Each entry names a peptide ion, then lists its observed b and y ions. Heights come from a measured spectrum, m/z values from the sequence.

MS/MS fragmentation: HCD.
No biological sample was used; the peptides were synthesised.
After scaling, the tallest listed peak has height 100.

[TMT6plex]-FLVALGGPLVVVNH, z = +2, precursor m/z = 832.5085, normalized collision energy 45
156.077|100.0 (y1);270.120|31.0 (y2);369.188|5.0 (y3);377.239|74.0 (b1);468.257|1.0 (y4);490.323|70.0 (b2)
589.391|61.0 (b3);660.428|76.0 (b4);773.512|19.0 (b5);830.534|19.0 (b6);887.555|66.0 (b7);984.608|1.0 (b8)
1097.692|5.0 (b9)

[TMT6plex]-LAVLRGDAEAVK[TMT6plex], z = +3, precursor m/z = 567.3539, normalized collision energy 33
343.254|8.0 (b1);376.276|27.0 (y1);391.776|18.0 (b5^2);414.291|5.0 (b2);420.287|2.0 (b6^2);475.344|17.0 (y2)
477.800|100.0 (b7^2);513.360|12.0 (b3);537.809|2.0 (y8^2);546.381|31.0 (y3);577.840|25.0 (b9^2);613.359|7.0 (b10^2)
626.444|9.0 (b4);643.885|5.0 (y10^2);662.893|7.0 (b11^2);675.424|8.0 (y4);679.404|26.0 (y11^2);746.461|38.0 (y5)
918.509|6.0 (y7)

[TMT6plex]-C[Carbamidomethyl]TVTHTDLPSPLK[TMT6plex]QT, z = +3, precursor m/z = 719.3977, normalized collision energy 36
390.201|3.0 (b1);408.263|13.0 (y5^2);414.715|15.0 (b5^2);465.239|12.0 (b6^2);491.249|7.0 (b2);500.305|3.0 (y7^2)
522.753|100.0 (b7^2);579.295|10.0 (b8^2);590.317|15.0 (b3);605.382|10.0 (y3);627.821|2.0 (b9^2);691.365|27.0 (b4)
718.466|3.0 (y4);815.519|22.0 (y5);828.424|3.0 (b5);902.551|7.0 (y6);999.604|22.0 (y7);1044.498|7.0 (b7)
1112.688|2.0 (y8);1157.582|2.0 (b8);1227.715|2.0 (y9)

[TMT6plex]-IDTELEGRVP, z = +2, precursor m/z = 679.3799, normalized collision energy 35
116.071|17.0 (y1);215.139|7.0 (y2);343.254|21.0 (b1);371.240|2.0 (y3);428.262|49.0 (y4);458.281|47.0 (b2)
557.304|4.0 (y5);559.329|8.0 (b3);572.314|100.0 (b8^2);621.848|19.0 (b9^2);688.371|36.0 (b4);799.431|4.0 (y7)
801.456|24.0 (b5);900.479|38.0 (y8);930.498|26.0 (b6);987.520|6.0 (b7);1015.505|19.0 (y9)